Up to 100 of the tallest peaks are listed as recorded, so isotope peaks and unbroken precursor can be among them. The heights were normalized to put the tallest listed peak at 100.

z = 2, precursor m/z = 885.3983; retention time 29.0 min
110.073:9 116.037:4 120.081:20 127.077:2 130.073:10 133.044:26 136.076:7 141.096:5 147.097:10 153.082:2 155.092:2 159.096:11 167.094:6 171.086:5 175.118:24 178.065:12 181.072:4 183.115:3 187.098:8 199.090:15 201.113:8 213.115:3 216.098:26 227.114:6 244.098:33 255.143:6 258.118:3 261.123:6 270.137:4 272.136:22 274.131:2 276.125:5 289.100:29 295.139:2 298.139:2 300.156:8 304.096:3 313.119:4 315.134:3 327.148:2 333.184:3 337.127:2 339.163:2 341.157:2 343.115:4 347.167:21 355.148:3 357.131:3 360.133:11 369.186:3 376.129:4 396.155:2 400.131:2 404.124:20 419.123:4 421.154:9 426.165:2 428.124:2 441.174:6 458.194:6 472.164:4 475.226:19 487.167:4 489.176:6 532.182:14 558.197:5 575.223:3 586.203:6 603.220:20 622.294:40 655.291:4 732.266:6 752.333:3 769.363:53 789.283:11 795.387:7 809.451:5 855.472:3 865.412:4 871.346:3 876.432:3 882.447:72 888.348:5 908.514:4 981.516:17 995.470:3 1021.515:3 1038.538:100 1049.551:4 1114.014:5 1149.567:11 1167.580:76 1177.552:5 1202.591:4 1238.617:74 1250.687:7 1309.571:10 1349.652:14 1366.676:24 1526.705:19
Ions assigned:
  175.118 y1
  347.167 y3
  475.226 y4
  622.294 y5
  769.363 y6
  882.447 y7
  981.516 y8
  1038.538 y9
  1167.580 y10
  1238.617 y11
  1366.676 y12
  1526.705 y13
  404.124 b3
  532.182 b4
  603.220 b5
  732.266 b6
  789.283 b7
  888.348 b8
  272.136 y2-H2O
  752.333 y6-NH3
  865.412 y7-NH3
  1021.515 y9-NH3
  1149.567 y10-H2O
  1349.652 y12-NH3
  216.098 a2
  376.129 a3
  575.223 a5
  360.133 C[Carbamidomethyl]QA internal
  489.176 EC[Carbamidomethyl]QA internal
  120.081 imm(F)
  133.044 imm(C(cam))
Likeliest peptide: [Carbamidomethyl]-GEC[Carbamidomethyl]QAEGVLFFQGDR, probability 70%
Observed mass: 1768.782 Da

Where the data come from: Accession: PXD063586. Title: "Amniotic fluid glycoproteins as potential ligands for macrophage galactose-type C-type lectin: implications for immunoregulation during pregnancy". Organism: Homo sapiens. The study tests whether human amniotic fluid glycoproteins bind the macrophage galactose-type C-type lectin (MGL, CLEC10A), a possible immunoregulatory route during pregnancy. Amniotic fluid proteins were isolated by MGL pull-down and by the GalNAc-binding lectins WFL and VVL, and identified by LC-MS/MS. MGL-isolated proteins were also separated by gel into fractions. The proteins were cleaved with trypsin. Note that the instrument was Orbitrap Exploris 480.